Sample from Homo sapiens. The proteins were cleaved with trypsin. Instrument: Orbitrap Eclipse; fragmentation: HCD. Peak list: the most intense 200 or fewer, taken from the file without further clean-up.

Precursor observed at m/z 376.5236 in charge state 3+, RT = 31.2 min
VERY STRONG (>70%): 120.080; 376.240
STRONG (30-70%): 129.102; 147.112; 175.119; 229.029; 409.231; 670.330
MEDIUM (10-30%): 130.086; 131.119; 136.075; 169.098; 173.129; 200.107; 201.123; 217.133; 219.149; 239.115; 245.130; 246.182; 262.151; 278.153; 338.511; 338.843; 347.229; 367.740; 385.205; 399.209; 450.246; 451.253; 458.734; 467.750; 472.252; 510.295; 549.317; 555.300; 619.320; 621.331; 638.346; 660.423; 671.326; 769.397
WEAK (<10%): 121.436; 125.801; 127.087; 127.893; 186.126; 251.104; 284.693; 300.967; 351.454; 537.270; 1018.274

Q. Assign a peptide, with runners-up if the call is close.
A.
1. GGPFVDGVHSR | almost certain

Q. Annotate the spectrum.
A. 120.08 is F immonium | 670.33 is y6 | 175.12 is y1 | 555.30 is y5 | 399.21 is y3 | 338.51 is y9+++ | 458.73 is y8++ | 769.40 is y7 | 200.11 is y3++ | 278.15 is y5++ | 262.15 is y2 | 385.21 is y7++ | 338.84 is y9+++ iso1